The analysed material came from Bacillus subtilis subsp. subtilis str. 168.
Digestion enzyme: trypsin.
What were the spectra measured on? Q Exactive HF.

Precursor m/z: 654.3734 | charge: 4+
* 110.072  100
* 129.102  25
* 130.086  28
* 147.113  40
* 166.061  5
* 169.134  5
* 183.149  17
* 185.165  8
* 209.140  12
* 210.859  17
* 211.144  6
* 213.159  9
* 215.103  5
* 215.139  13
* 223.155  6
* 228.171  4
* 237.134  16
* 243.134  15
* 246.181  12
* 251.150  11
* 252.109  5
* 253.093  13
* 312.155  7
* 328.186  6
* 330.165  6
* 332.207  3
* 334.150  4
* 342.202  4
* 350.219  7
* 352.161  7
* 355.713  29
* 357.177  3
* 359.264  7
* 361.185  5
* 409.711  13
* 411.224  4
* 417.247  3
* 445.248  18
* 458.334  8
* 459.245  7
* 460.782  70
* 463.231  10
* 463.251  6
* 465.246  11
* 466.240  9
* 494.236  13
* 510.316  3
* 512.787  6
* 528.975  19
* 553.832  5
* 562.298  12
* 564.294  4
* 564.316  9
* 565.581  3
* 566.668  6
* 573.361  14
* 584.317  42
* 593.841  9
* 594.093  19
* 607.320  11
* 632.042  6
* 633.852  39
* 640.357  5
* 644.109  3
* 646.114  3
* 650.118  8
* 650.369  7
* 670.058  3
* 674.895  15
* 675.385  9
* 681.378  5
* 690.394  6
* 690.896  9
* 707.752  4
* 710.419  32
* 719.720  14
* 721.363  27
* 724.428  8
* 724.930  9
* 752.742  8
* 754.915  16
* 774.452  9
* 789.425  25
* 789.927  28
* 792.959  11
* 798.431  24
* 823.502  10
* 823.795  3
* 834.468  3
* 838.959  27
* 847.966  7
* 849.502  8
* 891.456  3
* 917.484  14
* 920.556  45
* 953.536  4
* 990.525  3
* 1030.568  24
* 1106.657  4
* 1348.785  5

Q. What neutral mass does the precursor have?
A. Mass (neutral) 2613.464 Da, computed as (m/z − 1.00728) × 4.

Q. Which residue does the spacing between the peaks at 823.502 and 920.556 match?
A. It works out to 97.054, which fits proline (P) (residue mass 97.053).

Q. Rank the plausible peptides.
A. LENHINPVIHVIESVPIHDVLVK
Probability: 0.99

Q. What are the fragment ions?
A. 147.11 y1; 246.18 y2; 359.26 y3; 458.33 y4; 573.36 y5; 710.42 y6; 355.71 y6++; 823.50 y7; 920.56 y8; 460.78 y8++; 510.32 y9++; 1106.66 y10; 553.83 y10++; 1348.79 y12; 674.90 y12++; 724.43 y13++; 792.96 y14++; 528.98 y14+++; 849.50 y15++; 566.67 y15+++; 632.04 y17+++; 670.06 y18+++; 707.75 y19+++; 593.84 y21++++; 834.47 y22+++; 243.13 b2; 357.18 b3; 494.24 b4; 607.32 b5; 721.36 b6; 361.19 b6++; 409.71 b7++; 917.48 b8; 459.25 b8++; 1030.57 b9; 584.32 b10++; 633.85 b11++; 690.39 b12++; 754.92 b13++; 798.43 b14++; 847.97 b15++; 681.38 b18+++; 719.72 b19+++; 752.74 b20+++; 129.10 y1-H2O; 130.09 y1-NH3; 228.17 y2-H2O; 789.43 b14-H2O++; 838.96 b15-H2O++; 215.14 a2; 466.24 a4; 650.12 precursor-NH3++++; 183.15 internal-PI-CO; 185.17 internal-VI-CO; 209.14 internal-HV-CO; 211.14 internal-PI; 213.16 internal-VI; 215.10 internal-DV; 223.16 internal-HI-CO; 237.13 internal-HV; 251.15 internal-HI; 252.11 internal-NH; 253.09 internal-HD; 312.16 internal-IES-H2O; 328.19 internal-DVL; 330.17 internal-IES; 342.20 internal-VIE; 350.22 internal-VIH; 352.16 internal-HDV; 463.23 internal-PIHD; 465.25 internal-IHDV; 562.30 internal-PIHDV; 675.39 internal-PIHDVL; 110.07 Imm-H; 594.09 y21++++ 13C; 650.37 precursor-NH3++++ 13C; 690.90 b12++ 13C; 724.93 y13++ 13C; 789.93 b14-H2O++ 13C